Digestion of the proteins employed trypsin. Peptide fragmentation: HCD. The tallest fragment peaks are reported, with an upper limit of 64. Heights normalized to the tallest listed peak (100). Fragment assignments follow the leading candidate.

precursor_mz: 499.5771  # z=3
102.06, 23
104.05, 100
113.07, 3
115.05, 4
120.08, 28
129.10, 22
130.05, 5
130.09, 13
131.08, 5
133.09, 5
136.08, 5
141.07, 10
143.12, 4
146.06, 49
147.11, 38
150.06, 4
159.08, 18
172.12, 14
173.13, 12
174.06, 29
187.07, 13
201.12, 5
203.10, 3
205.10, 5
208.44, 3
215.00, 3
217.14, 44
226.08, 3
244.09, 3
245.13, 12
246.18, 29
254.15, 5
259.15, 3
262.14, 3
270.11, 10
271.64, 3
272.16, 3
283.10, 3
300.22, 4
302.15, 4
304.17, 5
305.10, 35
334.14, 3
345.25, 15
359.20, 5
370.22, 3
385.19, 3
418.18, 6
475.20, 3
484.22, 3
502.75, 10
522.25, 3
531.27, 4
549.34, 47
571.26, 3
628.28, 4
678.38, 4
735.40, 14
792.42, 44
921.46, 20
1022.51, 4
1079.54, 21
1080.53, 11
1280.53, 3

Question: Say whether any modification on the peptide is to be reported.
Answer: Yes, list acetylation on the N-terminus.

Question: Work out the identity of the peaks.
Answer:
102.06: Imm-E
104.05: Imm-M
115.05: GG internal
120.08: Imm-F
129.10: y(1)-H2O+
130.09: y(1)-NH3+
131.08: GT-CO internal
141.07: GT-H2O internal
146.06: a(1)+
147.11: y(1)+
159.08: GT internal
173.13: y(3)++
174.06: b(1)+
187.07: EG internal
205.10: GF internal
217.14: ML-CO internal
226.08: EGG-H2O internal
244.09: EGG internal
245.13: ML internal
246.18: y(2)+
254.15: LGT-H2O internal
272.16: LGT internal
302.15: MLG internal
304.17: GFV internal
305.10: b(2)+
334.14: EGF internal
345.25: y(3)+
359.20: y(7)-H2O++
418.18: b(3)+
475.20: b(4)+
502.75: y(10)-H2O++
531.27: y(11)-H2O++
549.34: y(5)+
678.38: y(6)+
735.40: y(7)+
792.42: y(8)+
921.46: y(9)+
1022.51: y(10)+
1079.54: y(11)+

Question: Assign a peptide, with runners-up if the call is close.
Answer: (ac)-MMLGTEGGEGFVVK - firm